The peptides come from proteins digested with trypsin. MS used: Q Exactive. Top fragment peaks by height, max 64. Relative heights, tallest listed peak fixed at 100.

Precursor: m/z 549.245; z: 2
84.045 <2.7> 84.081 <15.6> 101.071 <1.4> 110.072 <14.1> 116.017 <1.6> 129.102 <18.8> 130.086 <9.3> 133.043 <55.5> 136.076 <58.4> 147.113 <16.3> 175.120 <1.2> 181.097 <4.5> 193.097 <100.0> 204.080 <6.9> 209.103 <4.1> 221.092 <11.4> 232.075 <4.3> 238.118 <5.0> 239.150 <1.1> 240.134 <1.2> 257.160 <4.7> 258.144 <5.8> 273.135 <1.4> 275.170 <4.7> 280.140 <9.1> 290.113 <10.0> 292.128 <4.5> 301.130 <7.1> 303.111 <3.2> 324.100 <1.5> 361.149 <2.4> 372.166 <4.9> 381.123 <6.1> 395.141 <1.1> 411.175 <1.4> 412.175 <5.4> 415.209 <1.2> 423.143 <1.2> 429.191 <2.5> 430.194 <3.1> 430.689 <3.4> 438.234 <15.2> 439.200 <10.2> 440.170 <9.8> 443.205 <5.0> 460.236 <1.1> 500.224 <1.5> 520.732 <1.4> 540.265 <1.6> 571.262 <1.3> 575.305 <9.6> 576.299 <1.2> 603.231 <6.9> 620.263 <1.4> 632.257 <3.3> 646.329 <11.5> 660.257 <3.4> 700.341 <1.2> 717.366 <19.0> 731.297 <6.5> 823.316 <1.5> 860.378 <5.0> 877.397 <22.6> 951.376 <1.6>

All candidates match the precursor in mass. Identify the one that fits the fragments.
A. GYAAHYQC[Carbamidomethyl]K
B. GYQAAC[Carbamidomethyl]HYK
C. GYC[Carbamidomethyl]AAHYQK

GYC[Carbamidomethyl]AAHYQK, candidate C.

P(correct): 0.99
Peak assignments: 193.097 (a2); 136.076 (Y immonium); 133.043 (C(cam) immonium); 877.397 (y7); 717.366 (y6); 129.102 (y1-H2O); 147.113 (y1); 84.081 (K-NH3 immonium); 438.234 (y3); 110.072 (H immonium); 646.329 (y5); 221.092 (b2); 439.200 (y7²⁺); 440.170 (internal C[Carbamidomethyl]AAH); 130.086 (y1-NH3); 280.140 (internal AAH); 301.130 (internal HY); 204.080 (internal C[Carbamidomethyl]A-CO); 381.123 (b3); 258.144 (y2-NH3); 860.378 (y7-NH3); 443.205 (internal AAHY); 372.166 (internal AHY); 275.170 (y2); 257.160 (y2-H2O); 292.128 (internal YQ); 232.075 (internal C[Carbamidomethyl]A); 209.103 (internal AH); 430.689 (y7-NH3²⁺); 660.257 (b6); 632.257 (a6); 303.111 (internal C[Carbamidomethyl]AA); 84.045 (Q-NH3 immonium); 951.376 (b8); 500.224 (internal AHYQ); 823.316 (b7); 324.100 (internal YC[Carbamidomethyl]); 273.135 (internal HY-CO); 101.071 (Q immonium); 520.732 (y8²⁺); 700.341 (y6-NH3); 395.141 (internal YC[Carbamidomethyl]A)